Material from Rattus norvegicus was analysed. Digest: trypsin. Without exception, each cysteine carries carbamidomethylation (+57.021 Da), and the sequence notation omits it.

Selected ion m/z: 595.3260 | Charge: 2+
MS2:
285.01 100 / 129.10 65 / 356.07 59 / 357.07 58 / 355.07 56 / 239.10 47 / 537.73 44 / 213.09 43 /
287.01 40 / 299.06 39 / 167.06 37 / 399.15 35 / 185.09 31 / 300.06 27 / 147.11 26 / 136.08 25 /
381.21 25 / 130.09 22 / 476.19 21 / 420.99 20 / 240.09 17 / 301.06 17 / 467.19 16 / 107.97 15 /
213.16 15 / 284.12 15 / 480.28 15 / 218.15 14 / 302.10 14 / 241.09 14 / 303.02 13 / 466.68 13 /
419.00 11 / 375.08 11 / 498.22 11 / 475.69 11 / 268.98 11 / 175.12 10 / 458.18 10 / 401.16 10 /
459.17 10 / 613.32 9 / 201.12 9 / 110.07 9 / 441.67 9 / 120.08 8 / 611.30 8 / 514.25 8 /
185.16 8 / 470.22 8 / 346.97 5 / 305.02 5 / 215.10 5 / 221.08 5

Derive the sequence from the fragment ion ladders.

From precursor m/z 595.3260 and charge 2+, the neutral mass comes to 1188.637 Da.

Starting from water plus a proton (19.018), the y series reads from the C-terminus:
y1 147.11: +128.09 = K
y2 218.15: +71.04 = A
y3 381.21: +163.06 = Y
y4 480.28: +99.07 = V
Subtracting the last y ion from MH+: 709.36 = unidentified residues

b ladder as read from the N-terminus, with a proton (1.007) as the base:
b2 213.09: +212.08 = a gap (could be D + P, in either order)
b3 284.12: +71.03 = A
b4 399.15: +115.03 = D
b5 498.22: +99.07 = V
b6 611.30: +113.08 = L/I

From b 611.30, y 480.28 and the neutral mass: 99.07 = V

What the steps support is (212.08 Da)ADVLVVYAK; they leave the rest open. Leu and Ile weigh the same, so both are written L.

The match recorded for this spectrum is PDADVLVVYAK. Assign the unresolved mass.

212.08: PD, 212.080 by calculation
Peptide mass: 1188.639 Da (calculated).

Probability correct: 0.99
Annotated peaks:
y1-H2O+ 129.10
y1-NH3+ 130.09
immonium Y 136.08
y1+ 147.11
a2+ 185.09
y2-NH3+ 201.12
b2+ 213.09
y2+ 218.15
b3+ 284.12
internal-DAD 302.10
y3+ 381.21
b4+ 399.15
internal-DADV 401.16
a5+ 470.22
y4+ 480.28
b5+ 498.22
b6+ 611.30